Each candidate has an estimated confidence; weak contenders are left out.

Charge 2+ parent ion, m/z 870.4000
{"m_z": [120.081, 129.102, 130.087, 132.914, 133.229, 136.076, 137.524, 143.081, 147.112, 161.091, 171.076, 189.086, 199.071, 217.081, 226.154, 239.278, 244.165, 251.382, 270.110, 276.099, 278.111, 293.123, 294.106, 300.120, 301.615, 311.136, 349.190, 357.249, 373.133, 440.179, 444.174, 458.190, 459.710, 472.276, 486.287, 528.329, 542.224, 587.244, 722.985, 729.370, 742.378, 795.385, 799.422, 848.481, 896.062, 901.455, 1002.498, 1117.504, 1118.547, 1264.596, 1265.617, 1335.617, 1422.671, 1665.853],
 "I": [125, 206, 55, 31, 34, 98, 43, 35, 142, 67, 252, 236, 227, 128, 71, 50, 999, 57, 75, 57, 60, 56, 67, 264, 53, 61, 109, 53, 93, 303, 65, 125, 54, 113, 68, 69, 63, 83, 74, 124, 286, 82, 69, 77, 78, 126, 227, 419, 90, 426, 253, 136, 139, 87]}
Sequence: TSESAFDTTANEEIPK (very high, 99%)
Modified residues: none | Elemental formula: C73H114N18O31 | Bond coverage: 11 of 15 | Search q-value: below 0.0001 | Protein's organism: Saccharomyces cerevisiae | Precursor neutral mass: 1738.785 Da | Order not fixed by the main ion series: T1-S2, F6-D7, T9-A10, N11-E12
Peaks accounted for: [(120.081, "Imm-F"), (129.102, "y1-H2O"), (130.087, "y1-NH3"), (147.112, "y1"), (161.091, "a2"), (171.076, "b2-H2O"), (189.086, "b2"), (199.071, "SE-H2O internal"), (217.081, "SE internal"), (226.154, "y2-H2O"), (244.165, "y2"), (300.120, "b3-H2O"), (357.249, "y3"), (373.133, "NEE internal"), (458.190, "b5-H2O"), (486.287, "y4"), (729.370, "y6"), (901.455, "y8"), (1002.498, "y9"), (1264.596, "y11"), (1335.617, "y12"), (1422.671, "y13")]

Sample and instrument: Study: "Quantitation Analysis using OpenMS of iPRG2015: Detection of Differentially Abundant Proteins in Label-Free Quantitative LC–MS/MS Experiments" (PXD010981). This one is from Saccharomyces cerevisiae. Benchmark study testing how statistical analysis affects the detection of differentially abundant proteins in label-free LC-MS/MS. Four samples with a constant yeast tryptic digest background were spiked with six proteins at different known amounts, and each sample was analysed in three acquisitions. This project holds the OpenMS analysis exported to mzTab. The sample: strain: S288c (ATCC 204508); material: tryptic digest of whole cells with spiked-in protein digests; spike-in mixture: sample 1. Protease for the digest: trypsin. Instrument = Q Exactive; fragmentation = HCD.